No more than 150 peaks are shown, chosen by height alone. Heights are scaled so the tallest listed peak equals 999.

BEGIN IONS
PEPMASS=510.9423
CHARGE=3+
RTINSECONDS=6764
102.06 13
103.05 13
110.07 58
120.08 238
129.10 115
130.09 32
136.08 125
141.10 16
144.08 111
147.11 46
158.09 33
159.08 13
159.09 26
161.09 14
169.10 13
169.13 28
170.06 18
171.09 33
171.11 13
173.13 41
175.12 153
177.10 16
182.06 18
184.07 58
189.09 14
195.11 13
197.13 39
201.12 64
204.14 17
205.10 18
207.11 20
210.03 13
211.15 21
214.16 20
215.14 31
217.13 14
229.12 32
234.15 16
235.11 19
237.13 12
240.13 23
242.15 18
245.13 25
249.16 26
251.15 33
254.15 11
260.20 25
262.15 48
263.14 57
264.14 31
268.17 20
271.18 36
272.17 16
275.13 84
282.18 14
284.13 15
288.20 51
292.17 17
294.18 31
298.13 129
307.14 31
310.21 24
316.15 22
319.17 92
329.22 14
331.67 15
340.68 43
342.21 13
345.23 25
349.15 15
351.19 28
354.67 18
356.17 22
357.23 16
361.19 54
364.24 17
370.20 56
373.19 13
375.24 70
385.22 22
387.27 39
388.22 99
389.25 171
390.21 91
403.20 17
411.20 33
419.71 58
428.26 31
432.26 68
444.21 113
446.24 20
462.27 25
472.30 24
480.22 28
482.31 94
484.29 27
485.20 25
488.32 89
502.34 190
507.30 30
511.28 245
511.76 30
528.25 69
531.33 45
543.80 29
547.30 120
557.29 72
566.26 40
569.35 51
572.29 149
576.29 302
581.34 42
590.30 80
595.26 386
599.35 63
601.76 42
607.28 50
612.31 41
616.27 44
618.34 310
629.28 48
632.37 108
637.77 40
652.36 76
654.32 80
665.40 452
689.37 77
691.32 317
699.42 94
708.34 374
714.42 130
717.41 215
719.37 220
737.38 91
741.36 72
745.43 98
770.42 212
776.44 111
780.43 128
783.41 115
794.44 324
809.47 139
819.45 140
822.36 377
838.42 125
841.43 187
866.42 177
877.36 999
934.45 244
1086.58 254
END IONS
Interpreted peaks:
102.06  imm E
110.07  imm H
120.08  imm F
136.08  imm Y
158.09  y1-NH3
175.12  y1
271.18  y2-NH3
275.13  b2
288.20  y2
370.20  b3-H2O
389.25  y3
502.34  y4
572.29  b5-H2O
665.40  y5
719.37  b6-H2O
737.38  b6
776.44  y6-H2O
794.44  y6
866.42  b7
Proposed peptide: HHLTTFEYITLR 99%
Modified residues: none | Mass error: +3.9 ppm | Cleavages seen: 7 of 11 | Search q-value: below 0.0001 | Order not fixed by the main ion series: L3-F6

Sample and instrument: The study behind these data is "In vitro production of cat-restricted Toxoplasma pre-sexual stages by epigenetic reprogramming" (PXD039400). Organisms in this study: Homo sapiens and Toxoplasma gondii RH. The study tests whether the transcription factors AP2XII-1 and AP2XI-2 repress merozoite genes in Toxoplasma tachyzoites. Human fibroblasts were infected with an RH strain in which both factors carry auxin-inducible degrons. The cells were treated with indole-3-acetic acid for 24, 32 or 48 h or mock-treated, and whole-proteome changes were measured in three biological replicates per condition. Recorded for this sample: strain: RH AP2XII-1 mAID / AP2XI-2 mAID; material: infected human foreskin fibroblast cells; genotype: AP2XII-1 and AP2XI-2 conditional double knockdown (auxin-inducible degron); treatment: indole-3-acetic acid (AP2 depletion); time: 48 h; medium: DMEM with 10% fetal bovine serum. The sample was digested using trypsin. Analysis was carried out on Q Exactive HF.